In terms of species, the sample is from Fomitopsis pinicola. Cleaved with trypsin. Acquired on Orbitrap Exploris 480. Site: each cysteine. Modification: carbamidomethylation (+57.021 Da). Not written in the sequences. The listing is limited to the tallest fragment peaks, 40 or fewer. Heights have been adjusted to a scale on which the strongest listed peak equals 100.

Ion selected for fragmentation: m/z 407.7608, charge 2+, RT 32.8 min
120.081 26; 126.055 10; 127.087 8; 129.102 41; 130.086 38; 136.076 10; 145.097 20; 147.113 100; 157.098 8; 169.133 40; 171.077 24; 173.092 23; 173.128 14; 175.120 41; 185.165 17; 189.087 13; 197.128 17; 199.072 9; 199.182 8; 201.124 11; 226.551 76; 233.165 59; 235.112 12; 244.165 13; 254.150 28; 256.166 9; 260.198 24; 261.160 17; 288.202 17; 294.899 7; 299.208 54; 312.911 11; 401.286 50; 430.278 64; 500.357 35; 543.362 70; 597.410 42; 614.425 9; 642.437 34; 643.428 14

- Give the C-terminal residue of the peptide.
  The residue is arginine (R).

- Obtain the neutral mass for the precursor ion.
  813.507 Da, where the mass equals 2 times (m/z − 1.00728).

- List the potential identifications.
  1. ATVIAAIR (prob. 0.98)

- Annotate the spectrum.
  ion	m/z
a2	145.097
b2	173.092
y1	175.120
a3	244.165
b3-H2O	254.150
internal IAA	256.166
y2	288.202
y4	430.278
y5	543.362
y6	642.437

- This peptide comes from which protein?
  60S ribosomal protein L6 (DAEQUDRAFT_660455, A0A165U3A1, Daedalea quercina), residues 205 to 212 (other genes whose proteins hold it: 1).

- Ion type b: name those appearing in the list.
  b2.